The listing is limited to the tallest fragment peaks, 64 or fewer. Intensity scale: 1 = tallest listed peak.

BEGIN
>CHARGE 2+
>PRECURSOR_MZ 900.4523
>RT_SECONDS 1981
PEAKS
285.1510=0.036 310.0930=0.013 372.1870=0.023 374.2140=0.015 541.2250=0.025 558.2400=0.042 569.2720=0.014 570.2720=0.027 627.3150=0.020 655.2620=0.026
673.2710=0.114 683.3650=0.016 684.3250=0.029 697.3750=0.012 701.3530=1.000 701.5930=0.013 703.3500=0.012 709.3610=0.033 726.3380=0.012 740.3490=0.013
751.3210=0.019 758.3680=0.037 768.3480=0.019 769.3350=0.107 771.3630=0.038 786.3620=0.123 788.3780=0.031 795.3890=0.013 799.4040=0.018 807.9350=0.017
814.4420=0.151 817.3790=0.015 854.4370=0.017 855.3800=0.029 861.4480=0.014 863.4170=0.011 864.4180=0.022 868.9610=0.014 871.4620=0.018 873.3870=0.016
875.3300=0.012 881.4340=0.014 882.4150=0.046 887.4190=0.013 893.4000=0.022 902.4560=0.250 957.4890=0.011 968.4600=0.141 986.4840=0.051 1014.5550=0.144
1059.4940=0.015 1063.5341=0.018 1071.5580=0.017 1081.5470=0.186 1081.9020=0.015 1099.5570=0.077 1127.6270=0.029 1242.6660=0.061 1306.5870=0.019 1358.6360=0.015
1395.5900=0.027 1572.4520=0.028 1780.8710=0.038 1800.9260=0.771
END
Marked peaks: 374.2140 y3 +AQR | 701.3530 y6 +PET | 814.4420 y7 +I | 1014.5550 y9 +IS | 1127.6270 y10 +L | 1242.6660 y11 +D | 285.1510 b3 +NGL | 372.1870 b4 +S | 673.2710 b7 +DAD | 786.3620 b8 +L | 986.4840 b10 +IS | 1099.5570 b11 +I | 684.3250 y6-NH3 | 541.2250 b6-NH3 | 655.2620 b7-H2O | 768.3480 b8-H2O | 769.3350 b8-NH3 | 881.4340 b9-H2O | 882.4150 b9-NH3 | 968.4600 b10-H2O | 1081.5470 b11-H2O | 758.3680 a8 | 1071.5580 a11
Assignment: NGLSDADLISIPETAQR, probability 0.99
Calculated monoisotopic mass: 1798.9061 Da | Error: -8.9 ppm | Share of listed intensity explained: 58% | Bonds covered: 8 of 16 | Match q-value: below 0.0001 | Protein match: aldehyde dehydrogenase (NAD(+)) (PDIGIT_LOCUS2036, A0A9W4U4B3) | Taxon: Periconia digitata | Precursor neutral mass: 1798.890 Da | Order not shown by the fragments: N1-L3, D5-A6, I9-S10, P12-T14, A15-R17

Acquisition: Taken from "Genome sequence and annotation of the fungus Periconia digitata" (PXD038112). The sample under study is from Periconia digitata. The sample: strain: Y3 (CNCM I-4278); material: mycelium. For digestion, trypsin was used. Mass spectrometer: timsTOF Pro.